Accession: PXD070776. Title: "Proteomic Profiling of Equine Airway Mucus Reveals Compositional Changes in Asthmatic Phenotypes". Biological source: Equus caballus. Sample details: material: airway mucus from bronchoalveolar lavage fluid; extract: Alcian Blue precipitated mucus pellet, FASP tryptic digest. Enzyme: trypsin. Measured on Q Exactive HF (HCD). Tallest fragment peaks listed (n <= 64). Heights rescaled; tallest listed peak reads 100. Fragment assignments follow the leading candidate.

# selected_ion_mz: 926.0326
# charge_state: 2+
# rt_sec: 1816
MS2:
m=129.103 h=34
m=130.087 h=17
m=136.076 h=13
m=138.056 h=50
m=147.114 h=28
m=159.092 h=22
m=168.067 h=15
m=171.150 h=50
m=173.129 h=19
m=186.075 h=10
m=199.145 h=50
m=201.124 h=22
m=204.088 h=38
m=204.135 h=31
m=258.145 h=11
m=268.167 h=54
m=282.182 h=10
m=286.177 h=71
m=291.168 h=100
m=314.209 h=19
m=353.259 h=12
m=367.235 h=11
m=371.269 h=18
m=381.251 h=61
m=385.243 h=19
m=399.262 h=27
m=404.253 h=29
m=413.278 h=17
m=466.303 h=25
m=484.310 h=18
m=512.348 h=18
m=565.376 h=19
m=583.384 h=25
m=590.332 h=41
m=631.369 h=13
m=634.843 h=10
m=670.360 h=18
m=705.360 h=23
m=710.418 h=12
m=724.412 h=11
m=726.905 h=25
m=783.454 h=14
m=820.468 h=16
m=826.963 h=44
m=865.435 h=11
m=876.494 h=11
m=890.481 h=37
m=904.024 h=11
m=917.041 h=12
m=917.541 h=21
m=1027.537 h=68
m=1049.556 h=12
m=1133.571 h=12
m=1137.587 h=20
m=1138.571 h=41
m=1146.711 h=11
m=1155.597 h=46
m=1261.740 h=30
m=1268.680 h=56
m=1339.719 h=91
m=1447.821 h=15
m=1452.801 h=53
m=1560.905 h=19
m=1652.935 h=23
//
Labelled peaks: 129.103 y1-H2O, 130.087 y1-NH3, 147.114 y1, 159.092 imm(W), 171.150 a2, 173.129 int(SI-CO), 199.145 b2, 201.124 int(SI), 204.135 y2, 258.145 int(LSG), 268.167 b3-H2O, 286.177 b3, 291.168 y3, 314.209 int(SIL), 371.269 a4, 381.251 b4-H2O, 399.262 b4, 404.253 y4, 413.278 int(VSIL), 512.348 b5, 565.376 b6-H2O, 583.384 b6, 590.332 y5, 631.369 b11++, 634.843 y10++, 670.360 y11++, 705.360 y6, 724.412 b12++, 726.905 y12++, 783.454 y13++, 826.963 y14++, 876.494 y15++, 890.481 y7, 1027.537 y8, 1137.587 y9-H2O, 1138.571 y9-NH3, 1146.711 b10, 1155.597 y9, 1261.740 b11, 1268.680 y10, 1339.719 y11, 1447.821 b12, 1452.801 y12, 1560.905 b13
Rank 1: VVSILAIQHK[Carbamidomethyl]DWLSGK
Estimated probability: 0.85
Alternative assignments: another sequence or form (prob. 0.15)
PTMs: carbamidomethylation on K10; Formula: C85H139N23O23; Calculated monoisotopic mass: 1850.0414 Da; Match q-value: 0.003; Order not shown by the fragments: none